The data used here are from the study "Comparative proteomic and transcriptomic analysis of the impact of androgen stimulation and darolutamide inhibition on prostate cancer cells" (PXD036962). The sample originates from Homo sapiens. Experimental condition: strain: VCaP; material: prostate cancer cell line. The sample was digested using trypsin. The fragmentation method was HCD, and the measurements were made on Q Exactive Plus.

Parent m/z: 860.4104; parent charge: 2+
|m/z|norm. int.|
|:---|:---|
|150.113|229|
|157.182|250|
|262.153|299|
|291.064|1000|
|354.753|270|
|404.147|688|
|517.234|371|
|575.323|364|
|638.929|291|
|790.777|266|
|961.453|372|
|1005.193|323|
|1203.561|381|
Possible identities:
#1 [Formyl]-DM[Oxidation]LLELEEQLAESR 0.40
Measured neutral mass: 1718.806 Da
Ion assignments:
262.153,y2 +SR
575.323,y5 +LAE
961.453,y8 +EEQ
1203.561,y10 +EL
291.064,b2 +[Formyl]-DM[Oxidation]
404.147,b3 +L
517.234,b4 +L